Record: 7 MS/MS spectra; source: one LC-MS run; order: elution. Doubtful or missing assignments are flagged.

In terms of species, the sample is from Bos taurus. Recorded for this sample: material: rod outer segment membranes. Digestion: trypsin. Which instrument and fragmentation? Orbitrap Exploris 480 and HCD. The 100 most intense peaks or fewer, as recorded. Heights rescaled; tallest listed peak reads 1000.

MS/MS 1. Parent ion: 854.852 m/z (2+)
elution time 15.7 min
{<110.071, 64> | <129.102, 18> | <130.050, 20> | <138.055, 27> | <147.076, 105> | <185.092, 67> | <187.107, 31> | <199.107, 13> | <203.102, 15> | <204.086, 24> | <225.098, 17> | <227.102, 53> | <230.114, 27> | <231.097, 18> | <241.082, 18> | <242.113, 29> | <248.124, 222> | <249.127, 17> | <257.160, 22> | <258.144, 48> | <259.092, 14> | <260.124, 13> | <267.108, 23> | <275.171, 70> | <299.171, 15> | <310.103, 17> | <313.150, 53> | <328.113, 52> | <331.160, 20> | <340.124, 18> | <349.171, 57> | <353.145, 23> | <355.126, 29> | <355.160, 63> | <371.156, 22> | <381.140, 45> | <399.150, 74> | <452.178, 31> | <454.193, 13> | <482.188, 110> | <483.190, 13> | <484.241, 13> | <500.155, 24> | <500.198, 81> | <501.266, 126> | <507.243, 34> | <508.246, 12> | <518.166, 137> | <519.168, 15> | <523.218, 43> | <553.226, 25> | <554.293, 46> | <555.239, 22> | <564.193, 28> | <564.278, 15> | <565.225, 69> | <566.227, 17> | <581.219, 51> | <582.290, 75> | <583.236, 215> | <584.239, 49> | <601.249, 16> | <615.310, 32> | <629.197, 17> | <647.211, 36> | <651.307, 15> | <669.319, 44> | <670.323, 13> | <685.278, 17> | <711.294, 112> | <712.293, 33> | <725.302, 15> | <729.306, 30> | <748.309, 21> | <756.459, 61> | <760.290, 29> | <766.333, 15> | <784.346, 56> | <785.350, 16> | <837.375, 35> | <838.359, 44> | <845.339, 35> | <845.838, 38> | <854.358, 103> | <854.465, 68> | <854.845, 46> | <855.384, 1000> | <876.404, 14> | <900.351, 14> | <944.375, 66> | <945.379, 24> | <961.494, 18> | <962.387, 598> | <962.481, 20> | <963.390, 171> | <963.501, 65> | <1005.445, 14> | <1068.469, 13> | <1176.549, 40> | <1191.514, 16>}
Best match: EEEEGEEKEEEEGR with an M+1 precursor (toss-up, 55%)
Annotated peaks:
748.309: y6
876.404: y7
1005.445: y8
1191.514: y10
725.302: y12²⁺
259.092: b2
241.082: b2-H2O
231.097: a2
845.339: parent-H2O²⁺
845.838: parent-H2O²⁺ isotope

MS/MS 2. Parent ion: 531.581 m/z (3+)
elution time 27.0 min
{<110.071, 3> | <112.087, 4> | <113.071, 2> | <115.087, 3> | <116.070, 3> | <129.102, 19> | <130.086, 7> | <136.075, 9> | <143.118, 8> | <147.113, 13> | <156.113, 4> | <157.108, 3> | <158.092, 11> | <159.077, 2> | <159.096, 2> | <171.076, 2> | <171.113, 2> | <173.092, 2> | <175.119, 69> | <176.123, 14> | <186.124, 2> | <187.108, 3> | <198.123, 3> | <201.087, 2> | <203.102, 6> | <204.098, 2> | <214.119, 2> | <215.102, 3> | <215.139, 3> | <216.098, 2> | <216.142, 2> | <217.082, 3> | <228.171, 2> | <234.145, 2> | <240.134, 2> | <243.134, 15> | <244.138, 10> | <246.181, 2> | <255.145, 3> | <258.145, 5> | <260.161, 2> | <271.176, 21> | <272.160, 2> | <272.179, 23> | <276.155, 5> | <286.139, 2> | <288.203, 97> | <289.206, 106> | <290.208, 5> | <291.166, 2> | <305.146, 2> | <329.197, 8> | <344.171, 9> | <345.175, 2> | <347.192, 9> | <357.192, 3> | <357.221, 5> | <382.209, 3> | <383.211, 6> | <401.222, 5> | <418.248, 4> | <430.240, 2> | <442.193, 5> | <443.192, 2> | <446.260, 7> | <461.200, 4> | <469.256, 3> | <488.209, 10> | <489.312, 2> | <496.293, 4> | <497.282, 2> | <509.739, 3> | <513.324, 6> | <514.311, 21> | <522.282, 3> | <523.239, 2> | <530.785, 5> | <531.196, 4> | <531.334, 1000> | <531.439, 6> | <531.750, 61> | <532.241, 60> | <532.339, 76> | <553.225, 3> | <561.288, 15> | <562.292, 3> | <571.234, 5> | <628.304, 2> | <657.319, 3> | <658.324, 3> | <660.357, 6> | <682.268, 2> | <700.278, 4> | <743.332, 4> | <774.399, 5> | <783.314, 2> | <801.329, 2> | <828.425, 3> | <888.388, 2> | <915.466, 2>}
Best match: ESKDEETNVDVAEK (very likely, 90%)
Elemental formula: C64H105N17O30
Explained intensity: 6%
Protein: Monocarboxylate transporter 1 (SLC16A1, Q3MHW6)
Order not shown by the fragments: E1-S2, D4-T7
Annotated peaks:
147.113: y1
276.155: y2
347.192: y3
446.260: y4
561.288: y5
660.357: y6
774.399: y7
217.082: b2
173.092: b3²⁺
129.102: y1-H2O
130.086: y1-NH3
258.145: y2-H2O
442.193: b4-H2O
571.234: b5-H2O
700.278: b6-H2O
801.329: b7-H2O
562.292: y5 isotope

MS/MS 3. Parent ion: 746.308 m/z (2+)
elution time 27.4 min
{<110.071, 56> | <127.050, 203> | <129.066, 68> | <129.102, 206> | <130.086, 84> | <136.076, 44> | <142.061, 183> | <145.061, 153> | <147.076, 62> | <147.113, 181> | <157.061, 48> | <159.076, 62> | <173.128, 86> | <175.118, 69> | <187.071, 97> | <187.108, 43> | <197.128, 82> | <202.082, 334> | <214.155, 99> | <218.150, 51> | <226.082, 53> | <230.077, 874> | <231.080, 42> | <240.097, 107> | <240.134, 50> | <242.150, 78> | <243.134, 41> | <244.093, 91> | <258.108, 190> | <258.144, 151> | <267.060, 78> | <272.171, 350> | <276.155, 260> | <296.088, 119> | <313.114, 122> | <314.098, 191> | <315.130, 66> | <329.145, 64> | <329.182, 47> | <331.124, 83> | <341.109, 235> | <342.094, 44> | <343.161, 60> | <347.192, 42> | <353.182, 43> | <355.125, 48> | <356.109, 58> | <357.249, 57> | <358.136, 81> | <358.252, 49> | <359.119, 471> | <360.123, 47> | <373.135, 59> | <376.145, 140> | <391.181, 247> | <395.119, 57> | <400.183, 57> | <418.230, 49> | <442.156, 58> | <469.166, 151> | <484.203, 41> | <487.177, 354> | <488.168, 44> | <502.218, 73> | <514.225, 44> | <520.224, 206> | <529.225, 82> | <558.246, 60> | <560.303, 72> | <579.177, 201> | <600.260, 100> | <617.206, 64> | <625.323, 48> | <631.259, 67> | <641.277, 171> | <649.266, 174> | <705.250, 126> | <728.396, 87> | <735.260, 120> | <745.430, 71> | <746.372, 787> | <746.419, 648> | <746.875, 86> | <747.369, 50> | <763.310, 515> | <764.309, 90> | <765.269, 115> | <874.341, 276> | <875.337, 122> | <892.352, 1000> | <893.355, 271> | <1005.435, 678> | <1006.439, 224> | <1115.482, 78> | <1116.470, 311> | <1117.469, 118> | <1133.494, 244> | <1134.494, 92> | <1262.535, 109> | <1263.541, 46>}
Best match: [+57.0215]-DGEQIENEEDEK (toss-up, 60%); alternatively D[+57.0215]GEQIENEEDEK (long shot, 10%)
Positional isomers that this scan does not fully resolve.
Annotated peaks, taking the likeliest candidate:
147.113: y1
276.155: y2
391.181: y3
520.224: y4
649.266: y5
763.310: y6
892.352: y7
1005.435: y8
1133.494: y9
1262.535: y10
230.077: b2
359.119: b3
487.177: b4
600.260: b5
129.102: y1-H2O
130.086: y1-NH3
258.144: y2-H2O
502.218: y4-H2O
631.259: y5-H2O
874.341: y7-H2O
1115.482: y9-H2O
1116.470: y9-NH3
558.246: y9-H2O²⁺
341.109: b3-H2O
469.166: b4-H2O
145.061: a1
202.082: a2
331.124: a3
159.076: int(GE-CO)
187.071: int(GE)
214.155: int(QI-CO)
226.082: int(EN-H2O)
240.097: int(EQ-H2O)
242.150: int(QI)
243.134: int(IE)
244.093: int(EN)
258.108: int(EQ)
315.130: int(GEQ)
355.125: int(ENE-H2O)
373.135: int(ENE)
231.080: b2 isotope
360.123: b3 isotope
764.309: y6 isotope
875.337: y7-H2O isotope
893.355: y7 isotope
1006.439: y8 isotope
1117.469: y9-NH3 isotope
1134.494: y9 isotope
1263.541: y10 isotope

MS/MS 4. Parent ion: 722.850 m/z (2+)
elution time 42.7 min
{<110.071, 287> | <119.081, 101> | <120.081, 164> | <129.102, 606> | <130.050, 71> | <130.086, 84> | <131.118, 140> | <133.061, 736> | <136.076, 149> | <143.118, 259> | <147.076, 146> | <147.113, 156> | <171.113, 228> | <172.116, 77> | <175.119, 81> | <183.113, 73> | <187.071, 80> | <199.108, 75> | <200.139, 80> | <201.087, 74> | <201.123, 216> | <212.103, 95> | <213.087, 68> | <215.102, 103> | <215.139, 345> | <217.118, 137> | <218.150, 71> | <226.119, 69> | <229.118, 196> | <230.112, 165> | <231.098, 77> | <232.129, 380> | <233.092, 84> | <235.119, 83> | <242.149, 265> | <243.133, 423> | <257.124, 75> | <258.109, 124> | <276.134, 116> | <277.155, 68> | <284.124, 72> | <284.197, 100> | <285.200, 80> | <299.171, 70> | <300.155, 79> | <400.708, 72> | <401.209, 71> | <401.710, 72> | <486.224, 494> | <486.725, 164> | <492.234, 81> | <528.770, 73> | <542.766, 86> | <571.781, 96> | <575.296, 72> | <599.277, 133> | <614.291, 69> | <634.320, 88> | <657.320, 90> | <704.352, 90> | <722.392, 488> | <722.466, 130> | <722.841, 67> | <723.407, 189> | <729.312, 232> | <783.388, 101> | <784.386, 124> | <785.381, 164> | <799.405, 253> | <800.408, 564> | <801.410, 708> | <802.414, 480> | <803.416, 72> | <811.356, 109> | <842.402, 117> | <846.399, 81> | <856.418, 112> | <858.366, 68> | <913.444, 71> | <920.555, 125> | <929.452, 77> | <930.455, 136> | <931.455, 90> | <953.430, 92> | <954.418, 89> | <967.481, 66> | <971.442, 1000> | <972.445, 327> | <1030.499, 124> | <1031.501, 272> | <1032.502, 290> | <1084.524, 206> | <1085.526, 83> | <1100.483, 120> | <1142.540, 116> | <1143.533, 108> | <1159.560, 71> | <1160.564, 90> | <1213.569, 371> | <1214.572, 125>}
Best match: LEGGKGDQADLEVN (near certain, 99%)
Elemental formula: C59H97N17O25
Explained intensity: 32%
Protein: Chondroitin sulfate proteoglycan 5 (CSPG5, Q0VCM1)
Order not shown by the fragments: L1-E2, G4-D7
Annotated peaks:
133.061: y1
232.129: y2
243.133: b2
300.155: b3
657.320: b7
785.381: b8
856.418: b9
971.442: b10
486.224: b10²⁺
1084.524: b11
542.766: b11²⁺
1213.569: b12
215.102: y2-NH3
953.430: b10-H2O
954.418: b10-NH3
215.139: a2
486.725: b10²⁺ isotope
972.445: b10 isotope
1085.526: b11 isotope
1214.572: b12 isotope

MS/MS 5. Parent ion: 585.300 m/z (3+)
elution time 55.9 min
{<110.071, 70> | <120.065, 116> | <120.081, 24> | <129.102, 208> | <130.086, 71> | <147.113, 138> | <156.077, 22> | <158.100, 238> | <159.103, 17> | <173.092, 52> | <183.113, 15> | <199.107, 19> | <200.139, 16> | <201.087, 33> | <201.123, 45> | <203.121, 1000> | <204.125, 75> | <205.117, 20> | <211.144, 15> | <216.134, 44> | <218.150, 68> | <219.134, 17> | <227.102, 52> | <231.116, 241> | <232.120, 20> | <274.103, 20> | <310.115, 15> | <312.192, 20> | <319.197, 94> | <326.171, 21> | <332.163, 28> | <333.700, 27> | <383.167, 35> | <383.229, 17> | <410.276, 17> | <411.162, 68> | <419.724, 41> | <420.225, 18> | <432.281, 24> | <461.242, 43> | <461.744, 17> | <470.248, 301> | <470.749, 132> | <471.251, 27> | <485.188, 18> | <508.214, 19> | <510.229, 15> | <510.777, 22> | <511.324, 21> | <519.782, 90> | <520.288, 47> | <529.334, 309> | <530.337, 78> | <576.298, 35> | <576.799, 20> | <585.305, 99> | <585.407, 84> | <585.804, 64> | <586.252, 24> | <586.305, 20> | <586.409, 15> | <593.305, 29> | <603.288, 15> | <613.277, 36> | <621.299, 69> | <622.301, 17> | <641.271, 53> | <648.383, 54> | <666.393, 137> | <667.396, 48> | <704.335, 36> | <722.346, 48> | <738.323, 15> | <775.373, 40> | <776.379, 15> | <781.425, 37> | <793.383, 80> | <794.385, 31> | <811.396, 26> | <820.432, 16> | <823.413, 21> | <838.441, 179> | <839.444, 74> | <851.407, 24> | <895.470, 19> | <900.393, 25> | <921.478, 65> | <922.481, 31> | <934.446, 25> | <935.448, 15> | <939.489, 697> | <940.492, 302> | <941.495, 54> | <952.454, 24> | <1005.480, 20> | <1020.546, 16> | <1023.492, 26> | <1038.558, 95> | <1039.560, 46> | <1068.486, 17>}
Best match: AESKPEEEPAKLPEVT (likely, 75%)
Annotated peaks:
120.065: y1
219.134: y2
201.087: b2
900.393: b8
1068.486: b10
201.123: y2-H2O
173.092: a2

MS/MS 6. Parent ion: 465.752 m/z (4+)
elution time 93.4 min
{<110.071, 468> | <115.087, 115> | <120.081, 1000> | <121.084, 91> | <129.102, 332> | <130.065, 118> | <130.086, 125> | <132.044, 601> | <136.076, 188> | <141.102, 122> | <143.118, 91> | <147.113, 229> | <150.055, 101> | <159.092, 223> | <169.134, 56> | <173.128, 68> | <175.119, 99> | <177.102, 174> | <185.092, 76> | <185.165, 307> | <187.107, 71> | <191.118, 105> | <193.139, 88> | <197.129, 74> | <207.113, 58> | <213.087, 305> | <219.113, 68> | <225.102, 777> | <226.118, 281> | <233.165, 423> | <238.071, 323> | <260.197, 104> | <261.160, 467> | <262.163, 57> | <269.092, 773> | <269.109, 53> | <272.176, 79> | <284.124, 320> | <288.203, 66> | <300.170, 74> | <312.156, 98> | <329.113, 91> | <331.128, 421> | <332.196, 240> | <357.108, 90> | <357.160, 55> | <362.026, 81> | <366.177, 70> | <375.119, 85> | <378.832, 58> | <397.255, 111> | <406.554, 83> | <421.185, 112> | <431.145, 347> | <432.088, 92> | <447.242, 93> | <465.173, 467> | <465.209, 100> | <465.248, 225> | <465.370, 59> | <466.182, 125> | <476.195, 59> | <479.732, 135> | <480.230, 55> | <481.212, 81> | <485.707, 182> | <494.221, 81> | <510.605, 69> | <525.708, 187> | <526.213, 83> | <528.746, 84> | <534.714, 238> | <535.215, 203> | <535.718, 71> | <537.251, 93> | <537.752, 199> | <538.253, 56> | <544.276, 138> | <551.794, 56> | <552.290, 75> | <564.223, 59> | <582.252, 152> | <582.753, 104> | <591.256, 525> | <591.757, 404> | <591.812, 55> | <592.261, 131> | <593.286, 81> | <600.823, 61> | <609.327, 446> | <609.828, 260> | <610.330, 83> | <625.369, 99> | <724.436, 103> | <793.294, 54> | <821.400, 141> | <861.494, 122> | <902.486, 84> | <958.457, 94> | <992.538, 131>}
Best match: IFAPDVPQMHVIDHIK (near certain, 99%)
Elemental formula: C86H134N22O22S
Explained intensity: 35%
Order not shown by the fragments: I1-F2, P4-D5, P7-Q8, I12-D13
Annotated peaks:
147.113: y1
260.197: y2
397.255: y3
625.369: y5
724.436: y6
861.494: y7
992.538: y8
609.327: y10²⁺
406.554: y10³⁺
261.160: b2
332.196: b3
544.276: b5
129.102: y1-H2O
130.086: y1-NH3
551.794: y9-H2O²⁺
552.290: y9-NH3²⁺
233.165: a2
284.124: int(APD)
312.156: int(PDV)
357.160: int(PQM)
366.177: int(IDH)
465.248: int(HVID)
494.221: int(PQMH)
593.286: int(PQMHV)
110.071: imm(H)
120.081: imm(F)
121.084: imm(F) isotope
262.163: b2 isotope
609.828: y10²⁺ isotope
610.330: y10²⁺ 2nd isotope

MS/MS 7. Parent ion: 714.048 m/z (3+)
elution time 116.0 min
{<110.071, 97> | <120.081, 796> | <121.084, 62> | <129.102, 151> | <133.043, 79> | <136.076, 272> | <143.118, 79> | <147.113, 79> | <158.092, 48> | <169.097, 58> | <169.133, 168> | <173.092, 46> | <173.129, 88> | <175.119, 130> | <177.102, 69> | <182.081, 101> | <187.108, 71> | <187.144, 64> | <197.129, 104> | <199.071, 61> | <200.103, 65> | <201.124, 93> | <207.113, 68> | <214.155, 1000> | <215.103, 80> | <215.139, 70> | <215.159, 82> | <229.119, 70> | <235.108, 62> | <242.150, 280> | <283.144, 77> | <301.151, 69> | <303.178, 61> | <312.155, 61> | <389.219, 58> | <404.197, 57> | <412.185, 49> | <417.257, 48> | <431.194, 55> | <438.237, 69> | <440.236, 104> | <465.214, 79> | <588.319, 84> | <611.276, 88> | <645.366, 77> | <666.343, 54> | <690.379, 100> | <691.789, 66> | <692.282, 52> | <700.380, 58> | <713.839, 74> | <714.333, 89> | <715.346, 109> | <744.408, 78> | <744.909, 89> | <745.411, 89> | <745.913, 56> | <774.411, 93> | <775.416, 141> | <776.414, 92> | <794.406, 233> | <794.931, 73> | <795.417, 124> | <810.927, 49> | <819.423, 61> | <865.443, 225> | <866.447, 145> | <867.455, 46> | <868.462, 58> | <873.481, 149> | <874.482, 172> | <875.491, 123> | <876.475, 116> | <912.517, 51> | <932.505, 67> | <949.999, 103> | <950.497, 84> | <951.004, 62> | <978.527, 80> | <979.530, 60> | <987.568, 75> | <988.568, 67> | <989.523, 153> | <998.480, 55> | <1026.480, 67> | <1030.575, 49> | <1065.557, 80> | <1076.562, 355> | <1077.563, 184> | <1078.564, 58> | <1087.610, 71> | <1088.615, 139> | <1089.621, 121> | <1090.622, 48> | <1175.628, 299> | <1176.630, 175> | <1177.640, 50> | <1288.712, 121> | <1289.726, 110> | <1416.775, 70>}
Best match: [+57.0215]-AIFYTAQIVSGLEHLHQR (likely, 65%)
Annotated peaks:
175.119: y1
303.178: y2
440.236: y3
690.379: y5
819.423: y6
932.505: y7
989.523: y8
1076.562: y9
1175.628: y10
588.319: y10²⁺
1288.712: y11
1416.775: y12
744.408: y13²⁺
794.931: y14²⁺
949.999: y16²⁺
242.150: b2
389.219: b3
794.406: b14²⁺
158.092: y1-NH3
700.380: y12-NH3²⁺
214.155: a2
169.097: int(VS-H2O)
173.092: int(TA)
187.108: int(VS)
200.103: int(AQ)
301.151: int(TAQ)
412.185: int(FYT)
110.071: imm(H)
120.081: imm(F)
136.076: imm(Y)
121.084: imm(F) isotope
215.159: a2 isotope
744.909: y13²⁺ isotope
745.411: y13²⁺ 2nd isotope
745.913: y13²⁺ 3rd isotope
950.497: y16²⁺ isotope
951.004: y16²⁺ 2nd isotope
1077.563: y9 isotope
1078.564: y9 2nd isotope
1176.630: y10 isotope
1177.640: y10 2nd isotope
1289.726: y11 isotope